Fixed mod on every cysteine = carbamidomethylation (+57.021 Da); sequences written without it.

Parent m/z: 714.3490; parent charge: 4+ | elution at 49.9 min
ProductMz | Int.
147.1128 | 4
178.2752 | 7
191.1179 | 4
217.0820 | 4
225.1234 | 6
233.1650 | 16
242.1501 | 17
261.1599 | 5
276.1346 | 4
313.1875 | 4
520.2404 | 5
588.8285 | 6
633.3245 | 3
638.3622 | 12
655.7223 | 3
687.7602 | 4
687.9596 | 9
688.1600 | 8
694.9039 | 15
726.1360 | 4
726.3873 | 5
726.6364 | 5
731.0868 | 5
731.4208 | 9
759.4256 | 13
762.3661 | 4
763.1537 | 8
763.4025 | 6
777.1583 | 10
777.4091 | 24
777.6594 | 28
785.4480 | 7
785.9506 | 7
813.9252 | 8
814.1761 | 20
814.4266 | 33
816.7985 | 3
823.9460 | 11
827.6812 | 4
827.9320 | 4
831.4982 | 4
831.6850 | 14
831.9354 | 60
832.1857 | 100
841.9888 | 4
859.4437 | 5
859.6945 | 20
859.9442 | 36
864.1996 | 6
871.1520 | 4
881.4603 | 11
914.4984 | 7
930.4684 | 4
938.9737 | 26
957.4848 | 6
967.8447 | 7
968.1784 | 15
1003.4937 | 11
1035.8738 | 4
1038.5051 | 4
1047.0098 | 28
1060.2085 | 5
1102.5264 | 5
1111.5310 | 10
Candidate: FLGSDLESEDDEELVEAFLRRQEK
Estimated probability: 99%
Modified residues: none
Calculated mass: 2853.3668 Da
Source protein: Coiled-coil domain-containing protein 8 (CCDC8, Q9H0W5)
Fragment annotation: y17^2 = 1047.01; y15^2 = 938.97; a2 = 233.17; y11^2 = 694.90; y12^2 = 759.43; y10^2 = 638.36; y13^2 = 823.95; y14^2 = 881.46; y16^2 = 1003.49; y18^2 = 1111.53; y9^2 = 588.83; b2 = 261.16; b5 = 520.24; y18-H2O^2 = 1102.53; y1 = 147.11; b7 = 762.37; y15-NH3^2 = 930.47; y17-NH3^2 = 1038.51; b6 = 633.32

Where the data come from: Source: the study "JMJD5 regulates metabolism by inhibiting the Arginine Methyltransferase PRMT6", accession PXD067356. Species in the dataset: Homo sapiens and Mus musculus. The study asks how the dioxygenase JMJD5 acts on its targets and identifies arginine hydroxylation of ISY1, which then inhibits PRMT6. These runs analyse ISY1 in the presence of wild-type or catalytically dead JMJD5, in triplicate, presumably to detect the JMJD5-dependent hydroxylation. Experimental condition: genotype: JMJD5 catalytically dead mutant. Protease for the digest: trypsin. Fragmentation: HCD; instrument: Orbitrap Fusion Lumos.